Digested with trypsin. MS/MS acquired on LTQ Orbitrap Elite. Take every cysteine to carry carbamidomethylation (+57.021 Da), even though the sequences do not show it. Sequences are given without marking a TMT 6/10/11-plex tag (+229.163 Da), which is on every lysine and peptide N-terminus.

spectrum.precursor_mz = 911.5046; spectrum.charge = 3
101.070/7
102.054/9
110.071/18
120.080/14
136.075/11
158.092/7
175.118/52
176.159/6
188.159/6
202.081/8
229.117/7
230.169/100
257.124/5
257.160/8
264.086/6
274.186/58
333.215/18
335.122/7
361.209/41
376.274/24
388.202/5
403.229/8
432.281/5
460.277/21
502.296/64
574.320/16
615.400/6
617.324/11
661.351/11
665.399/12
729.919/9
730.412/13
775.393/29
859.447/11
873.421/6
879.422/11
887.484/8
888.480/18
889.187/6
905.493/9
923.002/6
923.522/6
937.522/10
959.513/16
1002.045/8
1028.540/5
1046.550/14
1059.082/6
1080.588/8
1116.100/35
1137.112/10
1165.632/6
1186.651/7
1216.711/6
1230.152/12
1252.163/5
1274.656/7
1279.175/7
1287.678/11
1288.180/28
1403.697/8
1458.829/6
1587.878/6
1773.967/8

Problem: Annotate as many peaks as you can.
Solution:
175.118,y1
274.186,y2
403.229,y3
502.296,y4
617.324,y5
730.412,y6
859.447,y7
1216.711,y8
665.399,y9++
1458.829,y10
729.919,y10++
1587.878,y11
1773.967,y13
887.484,y13++
923.002,y14++
1137.112,y18++
1186.651,y19++
361.209,b1
460.277,b2
574.320,b3
661.351,b4
775.393,b5
888.480,b6
959.513,b7
1046.550,b8
1274.656,b10
1403.697,b11
937.522,b13++
1002.045,b14++
1116.100,b16++
1165.632,b17++
1230.152,b18++
158.092,y1-NH3
257.160,y2-NH3
1028.540,b8-H2O
333.215,a1
432.281,a2
905.493,parent-H2O+++
202.081,int(NS)
229.117,int(VE)
102.054,imm(E)
230.169,cleaved tag

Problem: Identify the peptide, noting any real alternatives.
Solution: MVNSNLASVEELKEIDVEVR - 0.99

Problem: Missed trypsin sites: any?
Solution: The chain stayed uncut after K13, which makes 1.